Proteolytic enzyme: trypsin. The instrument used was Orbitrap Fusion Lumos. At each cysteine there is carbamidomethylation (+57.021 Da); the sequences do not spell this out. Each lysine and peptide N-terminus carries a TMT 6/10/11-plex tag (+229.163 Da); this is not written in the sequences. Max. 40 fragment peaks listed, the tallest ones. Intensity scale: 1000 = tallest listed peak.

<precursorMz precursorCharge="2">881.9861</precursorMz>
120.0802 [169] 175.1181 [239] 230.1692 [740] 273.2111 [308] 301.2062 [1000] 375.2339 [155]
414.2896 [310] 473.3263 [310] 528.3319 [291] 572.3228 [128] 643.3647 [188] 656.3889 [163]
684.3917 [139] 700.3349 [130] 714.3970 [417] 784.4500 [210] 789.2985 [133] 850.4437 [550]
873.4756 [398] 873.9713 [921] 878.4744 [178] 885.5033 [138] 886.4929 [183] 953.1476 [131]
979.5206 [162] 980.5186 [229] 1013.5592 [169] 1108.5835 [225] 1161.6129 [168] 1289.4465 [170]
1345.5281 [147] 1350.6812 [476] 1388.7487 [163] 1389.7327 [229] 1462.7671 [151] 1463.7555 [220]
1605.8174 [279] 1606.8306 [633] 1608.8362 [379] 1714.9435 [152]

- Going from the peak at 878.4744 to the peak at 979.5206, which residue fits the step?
  The gap amounts to 101.0462; the matching residue is threonine (T) at residue mass 101.0477.

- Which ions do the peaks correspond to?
  y1 = 175.12; y3 = 375.23; y8 = 878.47; y9 = 979.52; y13 = 1462.77; b1 = 301.21; b2 = 414.29; b3 = 528.33; b4 = 656.39; b5 = 784.45; b6 = 885.50; b8 = 1013.56; b11 = 1388.75; a1 = 273.21; p-NH3++ = 873.48; immonium F = 120.08; tag ion = 230.17

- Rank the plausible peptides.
  AINQQTGAFVEISR (confidence 99%)

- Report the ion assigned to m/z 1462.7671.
  The peak at m/z 1462.7671 comes from y13, that is, the last 13 residues (INQQTGAFVEISR), charge 1+.